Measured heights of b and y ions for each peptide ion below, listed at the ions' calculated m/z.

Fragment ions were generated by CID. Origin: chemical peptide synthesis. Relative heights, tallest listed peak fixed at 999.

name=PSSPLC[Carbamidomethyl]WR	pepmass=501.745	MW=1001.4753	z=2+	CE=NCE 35
#mz | Height | annotation
175.119 | 27 | y1
185.092 | 141 | b2
272.124 | 168 | b3
317.660 | 11 | y4++
361.198 | 71 | y2
366.187 | 110 | y5++
369.177 | 7 | b4
409.703 | 404 | y6++
453.219 | 8 | y7++
482.261 | 30 | b5
521.229 | 287 | y3
634.313 | 91 | y4
642.292 | 23 | b6
731.366 | 999 | y5
818.398 | 795 | y6
828.371 | 25 | b7
905.430 | 310 | y7

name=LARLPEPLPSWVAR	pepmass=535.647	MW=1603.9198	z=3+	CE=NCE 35
#mz | Height | annotation
171.118 | 3 | b3++
173.116 | 2 | y3++
175.119 | 9 | y1
185.128 | 21 | b2
246.156 | 10 | y2
266.156 | 3 | y4++
276.187 | 6 | b5++
309.672 | 3 | y5++
340.708 | 45 | b6++
341.230 | 1 | b3
345.224 | 21 | y3
358.198 | 915 | y6++
389.235 | 188 | b7++
445.777 | 999 | b8++
454.314 | 53 | b4
463.266 | 182 | y8++
494.303 | 41 | b9++
531.304 | 30 | y4
537.819 | 2 | b10++
551.366 | 11 | b5
576.314 | 6 | y10++
618.336 | 40 | y5
630.859 | 23 | b11++
680.393 | 178 | b12++
680.409 | 178 | b6
710.907 | 22 | y12++
715.389 | 558 | y6
746.425 | 24 | y13++
777.462 | 20 | b7
828.473 | 11 | y7
890.546 | 324 | b8
925.525 | 25 | y8

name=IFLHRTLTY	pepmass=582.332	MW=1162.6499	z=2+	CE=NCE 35
#mz | Height | annotation
182.081 | 43 | y1
256.155 | 1 | b4++
261.160 | 395 | b2
283.129 | 263 | y2
334.206 | 7 | b5++
374.244 | 52 | b3
384.729 | 125 | b6++
395.714 | 304 | y6++
441.271 | 288 | b7++
452.256 | 999 | y7++
491.795 | 798 | b8++
497.261 | 18 | y4
511.303 | 156 | b4
525.790 | 504 | y8++
653.362 | 432 | y5
667.404 | 122 | b5
768.452 | 100 | b6
790.421 | 759 | y6
881.536 | 372 | b7
903.505 | 623 | y7
982.583 | 37 | b8
1050.573 | 41 | y8

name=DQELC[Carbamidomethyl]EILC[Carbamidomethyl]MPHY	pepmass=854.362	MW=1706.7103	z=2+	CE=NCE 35
#mz | Height | annotation
244.093 | 18 | b2
319.140 | 286 | y2
373.135 | 88 | b3
416.193 | 322 | y3
467.220 | 7 | y7++
486.219 | 91 | b4
547.233 | 441 | y4
646.250 | 71 | b5
668.298 | 19 | y10++
707.264 | 999 | y5
732.820 | 56 | y11++
763.825 | 123 | b12++
775.293 | 138 | b6
796.849 | 36 | y12++
820.348 | 900 | y6
888.377 | 355 | b7
933.432 | 249 | y7
1001.461 | 550 | b8
1062.475 | 216 | y8
1161.491 | 615 | b9
1222.505 | 361 | y9
1292.532 | 304 | b10
1335.589 | 117 | y10
1389.585 | 10 | b11
1464.632 | 63 | y11
1526.644 | 2 | b12

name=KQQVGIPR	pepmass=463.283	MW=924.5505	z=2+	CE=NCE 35
#mz | Height | annotation
175.119 | 45 | y1
257.161 | 130 | b2
271.158 | 7 | b5++
271.176 | 7 | y5++
272.172 | 468 | y2
335.206 | 9 | y6++
376.227 | 7 | b7++
385.219 | 98 | b3
385.256 | 98 | y3
399.235 | 115 | y7++
442.277 | 572 | y4
484.288 | 68 | b4
541.309 | 407 | b5
541.346 | 407 | y5
654.393 | 170 | b6
669.404 | 999 | y6
751.446 | 30 | b7
797.463 | 943 | y7

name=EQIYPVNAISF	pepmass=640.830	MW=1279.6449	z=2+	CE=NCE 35
#mz | Height | annotation
253.118 | 620 | y2
258.108 | 47 | b2
366.202 | 66 | y3
371.193 | 144 | b3
437.239 | 141 | y4
534.256 | 573 | b4
551.282 | 141 | y5
631.309 | 678 | b5
650.351 | 10 | y6
730.377 | 179 | b6
747.404 | 999 | y7
844.420 | 233 | b7
910.467 | 197 | y8
915.457 | 256 | b8
1023.551 | 11 | y9
1028.541 | 842 | b9
1115.573 | 144 | b10
1151.609 | 1 | y10

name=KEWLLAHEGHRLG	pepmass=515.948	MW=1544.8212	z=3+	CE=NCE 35
#mz | Height | annotation
173.116 | 5 | y3++
189.123 | 5 | y2
258.145 | 16 | b2
270.156 | 12 | y5++
279.158 | 2 | b4++
334.677 | 29 | y6++
345.224 | 25 | y3
371.218 | 9 | b6++
403.207 | 188 | y7++
438.725 | 100 | y8++
439.748 | 112 | b7++
444.224 | 21 | b3
482.283 | 78 | y4
495.267 | 210 | y9++
504.269 | 401 | b8++
532.780 | 17 | b9++
539.305 | 289 | y5
551.809 | 155 | y10++
557.308 | 25 | b4
601.309 | 6 | b10++
644.849 | 999 | y11++
668.347 | 242 | y6
670.392 | 44 | b5
679.360 | 12 | b11++
709.370 | 687 | y12++
741.429 | 105 | b6
805.406 | 65 | y7
876.443 | 48 | y8
878.488 | 29 | b7
989.528 | 20 | y9
1007.531 | 2 | b8
1064.552 | 1 | b9
1102.612 | 6 | y10

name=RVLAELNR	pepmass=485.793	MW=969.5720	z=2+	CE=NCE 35
#mz | Height | annotation
175.119 | 259 | y1
256.177 | 36 | b2
285.174 | 2 | b5++
289.162 | 35 | y2
358.208 | 7 | y6++
369.261 | 102 | b3
398.737 | 8 | b7++
402.246 | 734 | y3
407.743 | 9 | y7++
440.298 | 188 | b4
531.289 | 55 | y4
569.341 | 999 | b5
602.326 | 174 | y5
682.425 | 373 | b6
715.410 | 350 | y6
796.468 | 566 | b7
814.478 | 614 | y7

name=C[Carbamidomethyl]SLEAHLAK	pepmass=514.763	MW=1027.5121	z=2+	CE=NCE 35
#mz | Height | annotation
147.113 | 22 | y1
218.150 | 170 | y2
248.070 | 253 | b2
270.169 | 10 | y5++
331.234 | 208 | y3
349.650 | 25 | b6++
361.154 | 257 | b3
391.232 | 55 | y7++
406.192 | 53 | b7++
434.748 | 37 | y8++
441.711 | 73 | b8++
468.293 | 327 | y4
490.197 | 218 | b4
539.330 | 654 | y5
561.234 | 108 | b5
668.373 | 832 | y6
698.293 | 273 | b6
781.457 | 999 | y7
811.377 | 292 | b7
868.489 | 91 | y8
882.414 | 434 | b8

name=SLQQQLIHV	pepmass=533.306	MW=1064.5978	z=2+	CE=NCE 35
#mz | Height | annotation
201.123 | 108 | b2
241.160 | 6 | y4++
255.145 | 405 | y2
305.190 | 4 | y5++
329.182 | 94 | b3
368.229 | 317 | y3
369.219 | 52 | y6++
433.248 | 999 | y7++
457.241 | 101 | b4
474.767 | 411 | b8++
481.313 | 404 | y4
489.790 | 43 | y8++
585.299 | 138 | b5
609.372 | 220 | y5
698.383 | 131 | b6
737.430 | 396 | y6
811.467 | 247 | b7
865.489 | 242 | y7
948.526 | 10 | b8